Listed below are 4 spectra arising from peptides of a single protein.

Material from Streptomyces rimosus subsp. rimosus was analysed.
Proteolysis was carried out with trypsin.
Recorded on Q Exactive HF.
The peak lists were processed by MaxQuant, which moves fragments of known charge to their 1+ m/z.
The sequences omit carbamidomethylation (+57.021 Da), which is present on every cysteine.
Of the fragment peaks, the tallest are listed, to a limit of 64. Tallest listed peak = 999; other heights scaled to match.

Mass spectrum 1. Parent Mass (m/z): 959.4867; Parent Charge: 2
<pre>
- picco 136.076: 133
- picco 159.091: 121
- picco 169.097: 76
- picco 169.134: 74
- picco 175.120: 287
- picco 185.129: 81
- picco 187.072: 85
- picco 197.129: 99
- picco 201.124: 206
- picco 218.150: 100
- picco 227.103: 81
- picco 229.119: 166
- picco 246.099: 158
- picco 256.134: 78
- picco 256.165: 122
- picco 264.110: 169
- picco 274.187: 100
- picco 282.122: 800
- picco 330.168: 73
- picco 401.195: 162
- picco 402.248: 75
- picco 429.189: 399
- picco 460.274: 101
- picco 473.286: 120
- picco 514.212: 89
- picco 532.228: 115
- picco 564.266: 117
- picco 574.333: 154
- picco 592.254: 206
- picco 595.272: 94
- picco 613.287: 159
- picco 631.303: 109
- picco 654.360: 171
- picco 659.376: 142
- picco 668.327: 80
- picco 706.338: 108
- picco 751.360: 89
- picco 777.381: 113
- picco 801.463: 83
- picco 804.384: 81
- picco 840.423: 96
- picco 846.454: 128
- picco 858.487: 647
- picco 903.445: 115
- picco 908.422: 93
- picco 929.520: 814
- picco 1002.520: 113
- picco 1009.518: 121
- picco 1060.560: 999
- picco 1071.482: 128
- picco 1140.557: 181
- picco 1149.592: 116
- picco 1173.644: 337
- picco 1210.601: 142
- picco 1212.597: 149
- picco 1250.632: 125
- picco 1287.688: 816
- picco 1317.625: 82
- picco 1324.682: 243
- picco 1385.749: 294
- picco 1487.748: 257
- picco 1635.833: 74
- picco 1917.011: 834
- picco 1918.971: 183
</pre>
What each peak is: y10 (1060.560) | y12 (1287.688) | y9 (929.520) | y8 (858.487) | y11 (1173.644) | y1 (175.120) | a2 (201.124) | b2 (229.119) | b6-H2O (613.287) | y5 (574.333) | y4 (473.286) | b5 (532.228) | b6 (631.303) | y2 (274.187) | b8-H2O (840.423) | b5-H2O (514.212) | y7 (801.463) | y3 (402.248) | b3 (330.168)
Peptide matches:
#1 DLTDSVNLMAGNLTAQVR, 99%

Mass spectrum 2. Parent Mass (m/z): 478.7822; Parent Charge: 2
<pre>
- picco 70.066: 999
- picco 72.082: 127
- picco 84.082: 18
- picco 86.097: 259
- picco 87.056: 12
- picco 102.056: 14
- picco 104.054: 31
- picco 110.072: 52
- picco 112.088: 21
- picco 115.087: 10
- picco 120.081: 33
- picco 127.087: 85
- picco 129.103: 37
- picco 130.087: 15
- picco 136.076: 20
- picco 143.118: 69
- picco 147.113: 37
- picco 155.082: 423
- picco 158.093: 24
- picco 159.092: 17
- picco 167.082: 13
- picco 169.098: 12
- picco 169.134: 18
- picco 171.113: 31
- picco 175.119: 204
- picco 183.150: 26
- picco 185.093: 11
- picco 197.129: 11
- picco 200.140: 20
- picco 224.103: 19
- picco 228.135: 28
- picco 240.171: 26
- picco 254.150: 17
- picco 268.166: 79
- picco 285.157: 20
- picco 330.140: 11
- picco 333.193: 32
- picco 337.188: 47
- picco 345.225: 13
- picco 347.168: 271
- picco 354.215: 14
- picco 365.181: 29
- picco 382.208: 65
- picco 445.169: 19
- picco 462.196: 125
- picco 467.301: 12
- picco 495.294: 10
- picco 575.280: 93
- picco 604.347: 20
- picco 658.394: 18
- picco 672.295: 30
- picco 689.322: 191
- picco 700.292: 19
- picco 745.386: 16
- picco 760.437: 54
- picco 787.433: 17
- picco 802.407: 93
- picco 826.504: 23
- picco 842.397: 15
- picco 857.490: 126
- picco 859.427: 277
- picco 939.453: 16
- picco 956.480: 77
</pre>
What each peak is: Imm-P (70.066) | Imm-L/I (86.097) | Imm-V (72.082) | y8 (857.490) | y7 (760.437) | y1 (147.113) | y1-H2O (129.103) | y2 (333.193) | y5 (604.347) | Imm-K-NH3 (84.082) | a2 (169.134) | Imm-W (159.092) | b3 (254.150) | y1-NH3 (130.087) | b2 (197.129)
Peptide matches:
#1 VPGVTGIWK, 99%

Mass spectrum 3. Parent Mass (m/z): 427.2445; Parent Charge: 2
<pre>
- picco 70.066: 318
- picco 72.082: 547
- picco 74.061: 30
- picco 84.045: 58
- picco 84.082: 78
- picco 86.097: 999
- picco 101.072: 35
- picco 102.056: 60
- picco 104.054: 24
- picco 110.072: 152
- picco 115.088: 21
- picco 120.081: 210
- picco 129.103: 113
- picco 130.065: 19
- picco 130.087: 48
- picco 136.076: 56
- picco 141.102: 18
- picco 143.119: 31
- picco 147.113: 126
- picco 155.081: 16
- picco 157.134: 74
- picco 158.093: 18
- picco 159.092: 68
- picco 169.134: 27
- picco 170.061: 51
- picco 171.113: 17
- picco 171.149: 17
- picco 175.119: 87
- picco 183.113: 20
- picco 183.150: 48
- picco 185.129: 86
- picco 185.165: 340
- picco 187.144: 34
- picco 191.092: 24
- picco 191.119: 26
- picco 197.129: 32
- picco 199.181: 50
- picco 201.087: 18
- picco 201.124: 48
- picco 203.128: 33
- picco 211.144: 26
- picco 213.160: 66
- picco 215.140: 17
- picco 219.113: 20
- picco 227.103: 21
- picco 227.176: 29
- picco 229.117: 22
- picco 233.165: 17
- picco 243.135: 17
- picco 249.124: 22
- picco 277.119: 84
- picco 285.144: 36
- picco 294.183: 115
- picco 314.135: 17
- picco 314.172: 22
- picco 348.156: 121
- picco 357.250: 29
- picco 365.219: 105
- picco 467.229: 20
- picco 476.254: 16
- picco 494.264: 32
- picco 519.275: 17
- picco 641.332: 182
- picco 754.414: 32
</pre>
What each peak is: Imm-L/I (86.097) | Imm-V (72.082) | a2 (185.165) | Imm-F (120.081) | y5 (641.332) | y1 (147.113) | FEA internal (348.156) | y2 (294.183) | y1-H2O (129.103) | y3 (365.219) | FE internal (277.119) | Imm-K-NH3 (84.082) | b2 (213.160) | Imm-E (102.056) | Imm-E-H2O (84.045) | y1-NH3 (130.087) | y4 (494.264) | y6 (754.414) | AF-CO internal (191.119) | FE-CO internal (249.124) | AF internal (219.113) | EA internal (201.087) | y4-H2O (476.254)
Peptide matches:
#1 VIFEAFK, 99%

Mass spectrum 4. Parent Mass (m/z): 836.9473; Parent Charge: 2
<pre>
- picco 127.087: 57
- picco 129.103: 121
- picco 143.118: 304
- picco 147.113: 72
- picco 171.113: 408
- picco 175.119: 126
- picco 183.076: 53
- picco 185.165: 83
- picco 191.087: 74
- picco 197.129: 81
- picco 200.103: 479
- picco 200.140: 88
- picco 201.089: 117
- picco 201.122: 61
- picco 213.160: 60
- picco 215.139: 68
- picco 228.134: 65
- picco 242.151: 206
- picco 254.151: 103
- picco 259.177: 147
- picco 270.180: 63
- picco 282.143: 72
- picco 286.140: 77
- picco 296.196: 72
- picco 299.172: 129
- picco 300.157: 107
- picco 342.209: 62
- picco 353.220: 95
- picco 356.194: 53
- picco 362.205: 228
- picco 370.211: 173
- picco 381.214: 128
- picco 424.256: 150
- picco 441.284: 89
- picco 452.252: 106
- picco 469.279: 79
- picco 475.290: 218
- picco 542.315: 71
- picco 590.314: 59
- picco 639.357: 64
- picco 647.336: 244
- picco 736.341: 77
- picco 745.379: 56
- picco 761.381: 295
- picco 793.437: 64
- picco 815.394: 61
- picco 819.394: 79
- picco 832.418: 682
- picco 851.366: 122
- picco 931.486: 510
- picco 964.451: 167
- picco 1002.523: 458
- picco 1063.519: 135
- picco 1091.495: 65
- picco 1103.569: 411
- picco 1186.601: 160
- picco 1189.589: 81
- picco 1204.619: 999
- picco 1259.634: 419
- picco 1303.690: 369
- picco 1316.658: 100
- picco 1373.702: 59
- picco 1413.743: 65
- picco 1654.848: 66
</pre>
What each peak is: y12 (1204.619) | y8 (832.418) | y9 (931.486) | AQ internal (200.103) | y10 (1002.523) | y11 (1103.569) | b2 (171.113) | y13 (1303.690) | a2 (143.118) | y7 (761.381) | y6 (647.336) | y3 (362.205) | y4 (475.290) | b3 (242.151) | b4 (370.211) | y12-H2O (1186.601) | AQV internal (299.172) | y1-H2O (129.103) | b5-NH3 (452.252) | a5 (441.284) | QV-CO internal (200.140) | b5 (469.279) | GDL internal (286.140) | y1 (147.113) | y14-H2O (1413.743) | QV internal (228.134) | VT internal (201.122) | y8-NH3 (815.394) | y5 (590.314) | AVAN internal (356.194)
Peptide matches:
#1 GIAQVTTAVANGDLSQK, 99%

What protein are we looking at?
histidine kinase (rcsC, A0ABY3YXY5).